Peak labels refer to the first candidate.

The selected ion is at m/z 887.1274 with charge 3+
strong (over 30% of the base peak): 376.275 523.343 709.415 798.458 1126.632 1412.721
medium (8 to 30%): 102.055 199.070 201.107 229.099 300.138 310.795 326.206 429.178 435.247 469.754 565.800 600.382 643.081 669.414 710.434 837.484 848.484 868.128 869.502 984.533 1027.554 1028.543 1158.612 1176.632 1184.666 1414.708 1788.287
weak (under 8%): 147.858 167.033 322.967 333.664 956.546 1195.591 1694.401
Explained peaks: y1 376.275 | y2 523.343 | y3 709.415 | y4 837.484 | y5 984.533 | b4 600.382 | immonium E 102.055
Best hit: [TMT6plex]-GILSC[Propionamide]EASAVPM[Oxidation]AEFQWFK[TMT6plex]
Conf.: fairly high, 90%
Error: +0.5 ppm
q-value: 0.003
From protein: Opioid binding protein/cell adhesion molecule-like (Opcml, G5E8G3)
Location: 240-258
Organism: Mus musculus
Neutral mass: 2658.360 Da

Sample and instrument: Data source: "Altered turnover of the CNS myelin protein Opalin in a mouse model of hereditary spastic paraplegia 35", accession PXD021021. Source species: Mus musculus. Enzymatic digestion was performed using trypsin. Note that the instrument was LTQ Orbitrap Velos. Fragment m/z values are singly charged equivalents where a charge could be assigned, and as recorded otherwise.